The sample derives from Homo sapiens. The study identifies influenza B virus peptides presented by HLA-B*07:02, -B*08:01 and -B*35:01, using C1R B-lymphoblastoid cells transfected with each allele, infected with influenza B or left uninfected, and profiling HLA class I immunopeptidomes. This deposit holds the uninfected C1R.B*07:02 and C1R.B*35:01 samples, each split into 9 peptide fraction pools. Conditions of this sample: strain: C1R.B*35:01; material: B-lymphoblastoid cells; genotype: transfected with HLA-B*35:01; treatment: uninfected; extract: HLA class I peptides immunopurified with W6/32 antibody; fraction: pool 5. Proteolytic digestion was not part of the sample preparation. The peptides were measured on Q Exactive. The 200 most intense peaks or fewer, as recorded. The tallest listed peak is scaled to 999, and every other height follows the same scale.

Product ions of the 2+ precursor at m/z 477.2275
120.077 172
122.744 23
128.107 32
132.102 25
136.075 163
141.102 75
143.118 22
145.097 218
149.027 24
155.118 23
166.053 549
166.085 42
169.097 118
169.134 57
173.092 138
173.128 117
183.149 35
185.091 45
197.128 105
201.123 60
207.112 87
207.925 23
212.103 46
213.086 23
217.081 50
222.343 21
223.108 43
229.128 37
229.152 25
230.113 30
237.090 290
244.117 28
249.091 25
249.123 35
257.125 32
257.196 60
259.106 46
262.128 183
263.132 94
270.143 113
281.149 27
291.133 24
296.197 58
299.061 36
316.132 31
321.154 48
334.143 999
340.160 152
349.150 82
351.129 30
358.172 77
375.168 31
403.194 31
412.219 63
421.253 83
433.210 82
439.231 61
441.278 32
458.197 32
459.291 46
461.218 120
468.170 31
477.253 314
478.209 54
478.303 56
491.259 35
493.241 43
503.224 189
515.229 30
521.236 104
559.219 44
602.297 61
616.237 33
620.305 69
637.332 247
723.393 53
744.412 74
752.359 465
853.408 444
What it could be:
* TAGGAYVPAM[Oxidation]	0.99
Mods: oxidation on M10
Explained intensity: 49%
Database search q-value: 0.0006
Protein: Methylcrotonoyl-CoA carboxylase beta chain, mitochondrial (MCCC2, Q9HCC0)
Neutral mass: 952.440 Da
Stretches of unproven order: T1-A2, G4-A5
Matched peaks: {"334.143": "y3+", "166.053": "y1+", "237.090": "y2+", "145.097": "a2+", "503.224": "b6-H2O+", "136.075": "immonium Y", "340.160": "b5-H2O+", "173.092": "b2+", "169.097": "PA internal", "270.143": "y3-CH4SO+", "197.128": "VP internal", "521.236": "b6+", "433.210": "y4+", "349.150": "GGAY internal", "358.172": "b5+", "141.102": "PA-CO internal", "620.305": "b7+", "602.297": "b7-H2O+", "169.134": "VP-CO internal", "212.103": "b3-H2O+", "493.241": "a6+", "257.125": "AGGA internal", "316.132": "y3-H2O+", "230.113": "b3+"}